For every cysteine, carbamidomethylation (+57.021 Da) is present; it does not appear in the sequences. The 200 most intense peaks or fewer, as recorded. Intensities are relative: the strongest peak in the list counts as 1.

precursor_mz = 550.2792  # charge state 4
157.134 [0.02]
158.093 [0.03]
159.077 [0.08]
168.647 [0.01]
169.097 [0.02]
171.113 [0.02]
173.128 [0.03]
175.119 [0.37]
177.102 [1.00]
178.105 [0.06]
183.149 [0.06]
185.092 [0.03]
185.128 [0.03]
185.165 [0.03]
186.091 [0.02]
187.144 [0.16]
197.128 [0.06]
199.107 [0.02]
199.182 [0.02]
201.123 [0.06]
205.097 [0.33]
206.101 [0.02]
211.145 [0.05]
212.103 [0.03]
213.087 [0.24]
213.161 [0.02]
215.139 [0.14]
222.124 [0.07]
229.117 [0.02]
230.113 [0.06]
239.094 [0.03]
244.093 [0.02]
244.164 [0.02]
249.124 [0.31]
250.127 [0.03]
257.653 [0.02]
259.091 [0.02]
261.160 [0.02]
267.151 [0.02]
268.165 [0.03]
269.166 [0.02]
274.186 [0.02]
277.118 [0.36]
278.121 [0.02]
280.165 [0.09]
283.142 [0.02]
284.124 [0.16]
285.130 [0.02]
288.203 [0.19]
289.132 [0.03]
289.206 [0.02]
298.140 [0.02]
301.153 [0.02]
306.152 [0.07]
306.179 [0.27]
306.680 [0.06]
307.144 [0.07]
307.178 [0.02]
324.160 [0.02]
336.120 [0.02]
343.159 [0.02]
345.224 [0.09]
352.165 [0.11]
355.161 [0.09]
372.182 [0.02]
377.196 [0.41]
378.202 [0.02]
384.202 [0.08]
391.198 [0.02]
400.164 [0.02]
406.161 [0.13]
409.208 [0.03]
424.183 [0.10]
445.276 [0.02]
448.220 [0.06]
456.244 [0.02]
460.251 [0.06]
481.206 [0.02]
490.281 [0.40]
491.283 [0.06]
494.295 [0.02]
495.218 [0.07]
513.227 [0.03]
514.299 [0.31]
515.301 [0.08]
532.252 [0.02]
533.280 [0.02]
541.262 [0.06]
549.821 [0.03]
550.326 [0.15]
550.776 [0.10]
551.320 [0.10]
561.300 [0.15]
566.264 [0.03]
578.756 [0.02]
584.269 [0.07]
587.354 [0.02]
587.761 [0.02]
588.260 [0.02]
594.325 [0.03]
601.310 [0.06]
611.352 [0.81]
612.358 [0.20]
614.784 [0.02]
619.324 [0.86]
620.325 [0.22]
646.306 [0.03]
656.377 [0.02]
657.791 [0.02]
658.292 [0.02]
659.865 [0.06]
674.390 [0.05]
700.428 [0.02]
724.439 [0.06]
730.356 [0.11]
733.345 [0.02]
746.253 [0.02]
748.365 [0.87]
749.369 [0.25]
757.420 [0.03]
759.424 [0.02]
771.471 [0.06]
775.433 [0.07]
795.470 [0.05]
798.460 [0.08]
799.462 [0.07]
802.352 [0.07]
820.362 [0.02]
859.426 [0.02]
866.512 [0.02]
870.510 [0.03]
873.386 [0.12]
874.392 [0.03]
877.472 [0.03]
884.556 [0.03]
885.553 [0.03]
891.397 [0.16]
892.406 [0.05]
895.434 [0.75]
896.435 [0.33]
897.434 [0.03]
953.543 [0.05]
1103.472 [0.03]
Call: FVHFDSSAPDAASAALPPELR, high, 99%
Modifications: none; Mass error: +3.3 ppm; Bond coverage: 14 of 20; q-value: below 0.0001; Species: Myxococcus xanthus; Measured neutral mass: 2197.088 Da; Order taken from the database: F1-H3, F4-D5, P9-D10, P18-E19
What each peak is:
- 175.119: y1 +R
- 288.203: y2 +L
- 514.299: y4 +PE
- 257.653: y4++
- 611.352: y5 +P
- 306.179: y5++
- 724.439: y6 +L
- 795.470: y7 +A
- 866.512: y8 +A
- 953.543: y9 +S
- 384.202: b3 +FVH
- 646.306: b5 +FD
- 820.362: b7 +SS
- 891.397: b8 +A
- 1103.472: b10 +PD
- 587.761: b11++ +A
- 158.093: y1-NH3
- 594.325: y5-NH3
- 802.352: b7-H2O
- 873.386: b8-H2O
- 578.756: b11-H2O++
- 657.791: b13-H2O++
- 212.103: internal-AAS-H2O
- 230.113: internal-AAS
- 284.124: internal-APD
- 301.153: internal-AASA
- 343.159: internal-SSAP
- 355.161: internal-APDA
- 400.164: internal-HFD
- 513.227: internal-PDAASA
- 285.130: internal-APD iso1
- 289.206: y2 iso1
- 306.680: y5++ iso1
- 515.301: y4 iso1
- 588.260: b11++ iso1
- 612.358: y5 iso1
- 658.292: b13-H2O++ iso1
- 874.392: b8-H2O iso1
- 892.406: b8 iso1
Probable second peptide in the scan: GFFEEIAMR (2+, m/z 550.27): b2 205.097, b3 352.165, y3 377.196, b4 481.206, y4 490.281, y5 619.324, y6 748.365, y7 895.434

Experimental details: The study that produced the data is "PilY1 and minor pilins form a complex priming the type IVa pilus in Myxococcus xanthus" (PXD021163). The sample material stems from Myxococcus xanthus DK 1622. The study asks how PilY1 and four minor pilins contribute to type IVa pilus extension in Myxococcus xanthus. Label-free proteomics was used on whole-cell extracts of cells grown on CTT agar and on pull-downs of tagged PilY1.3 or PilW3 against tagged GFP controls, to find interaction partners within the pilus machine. Sample conditions: strain: DK1622 derivative. Proteins were subjected to digestion with trypsin. Measurements were performed with Q Exactive as the instrument.